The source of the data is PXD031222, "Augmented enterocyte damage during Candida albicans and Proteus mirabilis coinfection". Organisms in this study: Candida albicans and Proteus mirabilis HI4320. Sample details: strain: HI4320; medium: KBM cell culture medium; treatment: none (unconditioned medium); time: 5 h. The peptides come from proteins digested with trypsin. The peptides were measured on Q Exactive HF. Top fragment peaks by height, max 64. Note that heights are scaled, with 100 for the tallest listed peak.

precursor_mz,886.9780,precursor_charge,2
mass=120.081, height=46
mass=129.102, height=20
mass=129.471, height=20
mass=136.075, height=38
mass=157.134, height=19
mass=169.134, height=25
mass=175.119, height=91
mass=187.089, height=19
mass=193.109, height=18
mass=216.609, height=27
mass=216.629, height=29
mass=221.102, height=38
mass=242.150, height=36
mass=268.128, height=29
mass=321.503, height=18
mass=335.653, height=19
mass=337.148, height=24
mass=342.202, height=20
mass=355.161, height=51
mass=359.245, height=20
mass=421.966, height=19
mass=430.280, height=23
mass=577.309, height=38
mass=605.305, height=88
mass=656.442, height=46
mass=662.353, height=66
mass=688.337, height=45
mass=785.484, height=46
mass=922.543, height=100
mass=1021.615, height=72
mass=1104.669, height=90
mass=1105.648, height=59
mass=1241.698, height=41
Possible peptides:
#1 LN(-17.03)GSIHM(+15.99)VHELIAALR 0.70
#2 other 0.30
Measured neutral mass: 1771.941 Da
Annotated peaks: {"175.12": "y1", "359.25": "y3", "430.28": "y4", "656.44": "y6", "785.48": "y7", "922.54": "y8", "1021.62": "y9", "268.13": "b3", "355.16": "b4", "605.31": "b6", "337.15": "b4-H2O", "688.34": "b7-CH4SO", "577.31": "a6"}